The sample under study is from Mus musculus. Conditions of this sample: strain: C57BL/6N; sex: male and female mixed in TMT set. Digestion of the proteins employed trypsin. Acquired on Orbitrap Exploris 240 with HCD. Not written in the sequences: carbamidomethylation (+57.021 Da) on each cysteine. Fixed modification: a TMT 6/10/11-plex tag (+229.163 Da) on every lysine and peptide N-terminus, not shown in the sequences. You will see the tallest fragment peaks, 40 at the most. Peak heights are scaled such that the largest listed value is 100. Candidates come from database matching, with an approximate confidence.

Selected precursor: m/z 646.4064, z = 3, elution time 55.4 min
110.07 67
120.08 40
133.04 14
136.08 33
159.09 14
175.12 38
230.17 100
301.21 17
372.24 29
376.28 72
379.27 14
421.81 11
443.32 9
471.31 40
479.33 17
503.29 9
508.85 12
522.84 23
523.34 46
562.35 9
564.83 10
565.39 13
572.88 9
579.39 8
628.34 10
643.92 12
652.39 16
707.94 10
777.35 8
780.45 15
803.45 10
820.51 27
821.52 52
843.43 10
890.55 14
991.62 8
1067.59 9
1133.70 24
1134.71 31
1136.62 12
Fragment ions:
y1 +K	376.28
y2 +F	523.34
y3 +E	652.39
y4 +Q	780.45
y7 +SSL	1067.59
b3^2 +KLG	379.27
b5^2 +IS	479.33
b6^2 +S	522.84
b7^2 +L	579.39
b9^2 +QE	707.94
F immonium	120.08
cleaved tag	230.17
Rank 1: KLGISSLQEFK
Probability: 99%
Share of listed intensity explained: 40%
Bonds covered: 8 of 10
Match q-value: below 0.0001
Taxon: Mus musculus
Precursor neutral mass: 1936.197 Da
Residues whose order the peaks leave open: K1-G3